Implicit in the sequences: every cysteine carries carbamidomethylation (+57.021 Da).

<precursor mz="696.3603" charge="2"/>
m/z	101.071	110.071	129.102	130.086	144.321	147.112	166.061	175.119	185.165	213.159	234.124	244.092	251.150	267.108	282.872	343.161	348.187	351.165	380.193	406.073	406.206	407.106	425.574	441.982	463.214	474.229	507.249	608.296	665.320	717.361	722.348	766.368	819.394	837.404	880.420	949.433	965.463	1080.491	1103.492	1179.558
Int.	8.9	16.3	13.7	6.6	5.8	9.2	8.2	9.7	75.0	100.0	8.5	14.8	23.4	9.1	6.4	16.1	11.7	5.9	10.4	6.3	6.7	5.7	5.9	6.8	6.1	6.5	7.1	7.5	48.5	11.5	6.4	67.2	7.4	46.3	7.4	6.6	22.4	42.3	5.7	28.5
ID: VLVDQATGTTGSSR
Reliability: 0.99
Elemental formula: C56H98N18O23
Calculated mass: 1390.7052 Da
Precursor error: +0.6 ppm
Explained intensity: 72%
Bonds covered: 10 of 13
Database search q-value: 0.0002
Fragment assignments: imm(Q) at 101.071, y1 at 175.119, a2 at 185.165, b2 at 213.159, internal DQ at 244.092, internal VDQ at 343.161, y4 at 406.206, y10-H2O(2+) at 474.229, y5 at 507.249, y6 at 608.296, y7 at 665.320, y8 at 766.368, y9-H2O at 819.394, y9 at 837.404, y10 at 965.463, y11 at 1080.491, y12 at 1179.558

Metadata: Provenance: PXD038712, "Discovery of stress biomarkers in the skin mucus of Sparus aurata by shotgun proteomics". Species: Sparus aurata. Conditions of this sample: material: skin mucus; treatment: hypoxia. Digestion protease: trypsin. Mass spectrometer: Q Exactive.